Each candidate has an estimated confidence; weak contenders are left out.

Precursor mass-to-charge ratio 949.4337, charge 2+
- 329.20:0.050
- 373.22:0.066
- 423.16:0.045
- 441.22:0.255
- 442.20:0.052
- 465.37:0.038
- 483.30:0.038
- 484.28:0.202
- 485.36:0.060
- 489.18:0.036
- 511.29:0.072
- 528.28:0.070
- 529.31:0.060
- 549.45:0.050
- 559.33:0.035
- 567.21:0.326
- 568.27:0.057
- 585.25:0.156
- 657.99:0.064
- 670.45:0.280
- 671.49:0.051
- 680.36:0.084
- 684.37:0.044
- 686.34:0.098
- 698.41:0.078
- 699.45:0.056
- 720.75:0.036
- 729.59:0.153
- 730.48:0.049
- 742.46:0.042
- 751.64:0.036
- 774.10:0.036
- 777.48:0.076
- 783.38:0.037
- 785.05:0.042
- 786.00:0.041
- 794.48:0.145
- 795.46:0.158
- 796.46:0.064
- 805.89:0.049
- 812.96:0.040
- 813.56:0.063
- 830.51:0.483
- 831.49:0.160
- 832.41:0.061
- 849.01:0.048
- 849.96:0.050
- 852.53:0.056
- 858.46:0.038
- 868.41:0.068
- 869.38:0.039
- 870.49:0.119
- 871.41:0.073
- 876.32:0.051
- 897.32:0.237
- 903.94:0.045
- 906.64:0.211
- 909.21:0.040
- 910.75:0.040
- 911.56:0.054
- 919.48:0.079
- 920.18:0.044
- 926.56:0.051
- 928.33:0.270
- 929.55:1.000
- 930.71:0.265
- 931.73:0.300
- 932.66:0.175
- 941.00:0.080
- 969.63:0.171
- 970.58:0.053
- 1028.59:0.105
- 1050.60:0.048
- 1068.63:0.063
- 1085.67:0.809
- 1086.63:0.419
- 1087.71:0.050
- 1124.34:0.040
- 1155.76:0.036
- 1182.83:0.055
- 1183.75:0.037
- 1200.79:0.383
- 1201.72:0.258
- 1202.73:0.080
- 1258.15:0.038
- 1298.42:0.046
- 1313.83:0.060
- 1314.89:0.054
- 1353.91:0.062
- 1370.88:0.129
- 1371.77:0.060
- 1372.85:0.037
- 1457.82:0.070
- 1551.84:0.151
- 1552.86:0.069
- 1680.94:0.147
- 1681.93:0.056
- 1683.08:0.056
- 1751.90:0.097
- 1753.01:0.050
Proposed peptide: [Gln->pyro-Glu]-QAEESGLDGVVC[Carbamidomethyl]SVHEAK
Assignment confidence: 99%
Modified residues: cyclisation to pyroglutamate on the N-terminus and carbamidomethylation on C12
Formula: C78H124N22O31S
Mass error: +0.3 ppm
Intensity explained: 66%
Bonds covered: 13 of 17
Organism: Bacillus subtilis
Precursor neutral mass: 1896.853 Da
Peak annotations: {"y3-H2O": 329.20, "b4-H2O": 423.16, "b4": 441.22, "b4 M+1": 442.20, "y4": 484.28, "y4 M+1": 485.36, "b5-NH3": 511.29, "b5": 528.28, "b6-H2O": 567.21, "b6": 585.25, "y6": 670.45, "y6 M+1": 671.49, "b7-H2O": 680.36, "b7": 698.41, "y14++": 729.59, "b8-H2O": 795.46, "y7": 830.51, "y7 M+1": 831.49, "b9-H2O": 852.53, "b9": 870.49, "b9 M+1": 871.41, "y8-H2O": 911.56, "y8": 929.55, "y8 M+1": 930.71, "b10": 969.63, "b10 M+1": 970.58, "y9": 1028.59, "b11-H2O": 1050.60, "y10": 1085.67, "y10 M+1": 1086.63, "y11": 1200.79, "y11 M+1": 1201.72, "y12": 1313.83, "y12 M+1": 1314.89, "y13": 1370.88, "y13 M+1": 1371.77, "y14": 1457.82, "b15": 1551.84, "b15 M+1": 1552.86, "b16": 1680.94, "b16 M+1": 1681.93, "b17": 1751.90, "b17 M+1": 1753.01}

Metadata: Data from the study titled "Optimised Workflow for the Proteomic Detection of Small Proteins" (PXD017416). The material is from Bacillus subtilis subsp. subtilis str. 168. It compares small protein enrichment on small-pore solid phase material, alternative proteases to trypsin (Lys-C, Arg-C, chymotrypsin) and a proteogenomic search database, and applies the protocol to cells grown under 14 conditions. Experimental condition: strain: 168 trp+; material: cells; extract: Lys-C digest; method: LTQ Orbitrap Elite, CID. Protease used: trypsin. Frag. method: CID. Expect fragment mass errors of up to 0.5 m/z.